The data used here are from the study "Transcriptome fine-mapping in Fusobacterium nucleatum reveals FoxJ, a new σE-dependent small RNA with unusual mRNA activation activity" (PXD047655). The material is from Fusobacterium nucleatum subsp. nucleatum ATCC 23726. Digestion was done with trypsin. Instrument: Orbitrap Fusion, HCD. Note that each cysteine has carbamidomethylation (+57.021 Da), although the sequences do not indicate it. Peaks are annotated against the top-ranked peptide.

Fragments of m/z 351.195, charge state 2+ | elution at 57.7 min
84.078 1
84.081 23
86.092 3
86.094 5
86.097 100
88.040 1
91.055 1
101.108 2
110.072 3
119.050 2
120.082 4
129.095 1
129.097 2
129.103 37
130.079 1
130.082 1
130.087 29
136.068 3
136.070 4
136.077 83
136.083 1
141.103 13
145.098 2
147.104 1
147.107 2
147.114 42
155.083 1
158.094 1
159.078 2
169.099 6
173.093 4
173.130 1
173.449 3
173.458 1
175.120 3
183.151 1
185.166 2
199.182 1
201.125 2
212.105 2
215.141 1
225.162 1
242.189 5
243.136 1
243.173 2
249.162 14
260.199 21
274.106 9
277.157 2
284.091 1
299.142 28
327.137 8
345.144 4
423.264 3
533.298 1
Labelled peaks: [(147.114, "y1 +K"), (260.199, "y2 +L"), (533.298, "y5 +TGD"), (169.099, "b2 +PA"), (129.103, "y1-18"), (130.087, "y1-17"), (242.189, "y2-18"), (243.173, "y2-17"), (141.103, "a2"), (145.098, "internal AT-28"), (155.083, "internal AT-18"), (159.078, "internal TG"), (173.093, "internal AT"), (274.106, "internal TGD"), (84.081, "imm K-17"), (86.097, "imm L/I"), (88.040, "imm D"), (101.108, "imm K")]
Putative peptide: PATGDLK
Confidence: 0.65
Other candidates: none